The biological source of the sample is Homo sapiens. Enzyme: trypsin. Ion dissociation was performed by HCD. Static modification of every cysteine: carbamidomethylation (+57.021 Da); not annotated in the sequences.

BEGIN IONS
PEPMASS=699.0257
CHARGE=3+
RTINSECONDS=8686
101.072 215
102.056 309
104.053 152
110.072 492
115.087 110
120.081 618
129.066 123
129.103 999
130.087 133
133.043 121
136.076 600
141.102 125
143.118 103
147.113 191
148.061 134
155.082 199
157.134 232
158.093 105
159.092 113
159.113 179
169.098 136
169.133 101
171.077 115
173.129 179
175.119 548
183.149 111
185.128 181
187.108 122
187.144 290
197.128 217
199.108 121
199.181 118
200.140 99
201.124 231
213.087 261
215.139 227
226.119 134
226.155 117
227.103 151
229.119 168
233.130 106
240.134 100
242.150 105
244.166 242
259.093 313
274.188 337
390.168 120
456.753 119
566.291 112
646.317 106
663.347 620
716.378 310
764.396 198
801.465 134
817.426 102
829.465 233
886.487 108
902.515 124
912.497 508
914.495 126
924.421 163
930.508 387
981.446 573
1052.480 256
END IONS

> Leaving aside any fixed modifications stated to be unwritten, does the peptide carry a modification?
The answer is no.

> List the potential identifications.
MVRDTLLTLAGCTPYEVR
Certainty: 0.99
Other candidates: none close

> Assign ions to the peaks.
663.347 is y5, 136.076 is immonium Y, 981.446 is y8, 175.119 is y1, 912.497 is b8-H2O, 930.508 is b8, 274.188 is y2, 716.378 is b6, 102.056 is immonium E, 1052.480 is y9, 829.465 is b7, 764.396 is y6, 924.421 is y7, 104.053 is immonium M, 801.465 is a7, 902.515 is a8, 133.043 is immonium C(cam), 390.168 is internal-PYE, 456.753 is b8-H2O^2, 566.291 is y4, 646.317 is y5-NH3, 158.093 is y1-NH3, 242.150 is internal-LAG